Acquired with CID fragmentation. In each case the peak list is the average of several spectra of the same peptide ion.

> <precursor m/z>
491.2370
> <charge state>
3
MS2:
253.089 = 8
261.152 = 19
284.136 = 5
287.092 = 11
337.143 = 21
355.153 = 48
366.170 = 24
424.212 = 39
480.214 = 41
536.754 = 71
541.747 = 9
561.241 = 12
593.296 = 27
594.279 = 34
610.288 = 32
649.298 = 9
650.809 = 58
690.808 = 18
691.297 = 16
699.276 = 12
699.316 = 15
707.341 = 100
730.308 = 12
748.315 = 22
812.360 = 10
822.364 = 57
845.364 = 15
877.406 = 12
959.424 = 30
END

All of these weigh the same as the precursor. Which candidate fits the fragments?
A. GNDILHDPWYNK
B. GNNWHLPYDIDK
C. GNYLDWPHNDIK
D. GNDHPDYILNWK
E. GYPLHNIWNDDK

GNDILHDPWYNK, listed as A. Matching b and y ions: 11 for A, 1 for B, 1 for C, 3 for D and 0 for E.

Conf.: 99%
Assigned peaks:
253.089: HD internal
261.152: y2
284.136: PW internal
287.092: b3
366.170: LHD internal
424.212: y3
480.214: y7(2+)
536.754: y8(2+)
561.241: PWYN internal
593.296: y9(2+)
610.288: y4
650.809: y10(2+)
699.316: y11-17(2+)
707.341: y5
748.315: b7-17
822.364: y6
845.364: b8-17
959.424: y7